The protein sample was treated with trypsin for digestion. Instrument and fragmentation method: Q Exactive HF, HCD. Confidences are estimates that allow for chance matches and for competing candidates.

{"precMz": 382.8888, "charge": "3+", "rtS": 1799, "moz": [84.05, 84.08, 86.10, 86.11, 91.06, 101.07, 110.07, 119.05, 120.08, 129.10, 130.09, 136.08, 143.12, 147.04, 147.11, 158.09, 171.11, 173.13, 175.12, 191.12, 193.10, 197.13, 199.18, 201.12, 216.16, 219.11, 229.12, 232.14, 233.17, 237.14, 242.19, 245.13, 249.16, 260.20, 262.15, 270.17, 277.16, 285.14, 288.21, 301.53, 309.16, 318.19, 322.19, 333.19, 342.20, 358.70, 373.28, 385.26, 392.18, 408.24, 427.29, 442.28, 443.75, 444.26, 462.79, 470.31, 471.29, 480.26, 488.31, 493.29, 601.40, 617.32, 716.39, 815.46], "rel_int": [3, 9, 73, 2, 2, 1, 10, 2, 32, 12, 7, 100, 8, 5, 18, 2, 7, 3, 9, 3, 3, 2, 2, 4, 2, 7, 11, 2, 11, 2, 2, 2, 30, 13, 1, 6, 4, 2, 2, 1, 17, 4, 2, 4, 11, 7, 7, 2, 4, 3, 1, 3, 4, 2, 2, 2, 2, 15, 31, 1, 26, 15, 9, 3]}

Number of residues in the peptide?
10 residues in total.

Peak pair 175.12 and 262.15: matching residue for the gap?
Delta = 87.03; match: serine (S) (residue mass 87.03).

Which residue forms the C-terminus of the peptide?
R, that is, arginine.

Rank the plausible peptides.
LFAVVHFASR
Confidence: firm, 99%

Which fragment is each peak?
175.12 (y1) | 262.15 (y2) | 333.19 (y3) | 480.26 (y4) | 617.32 (y5) | 309.16 (y5++) | 716.39 (y6) | 358.70 (y6++) | 815.46 (y7) | 408.24 (y7++) | 443.75 (y8++) | 158.09 (y1-NH3) | 245.13 (y2-NH3) | 233.17 (a2) | 86.10 (imm(L/I)) | 110.07 (imm(H)) | 120.08 (imm(F))

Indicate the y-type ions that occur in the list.
y1, y2, y3, y4, y5, y6, y7 and y8.

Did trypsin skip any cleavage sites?
None.

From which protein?
Large ribosomal subunit protein bL21m (MRPL21, Q7Z2W9), residues 95 to 104.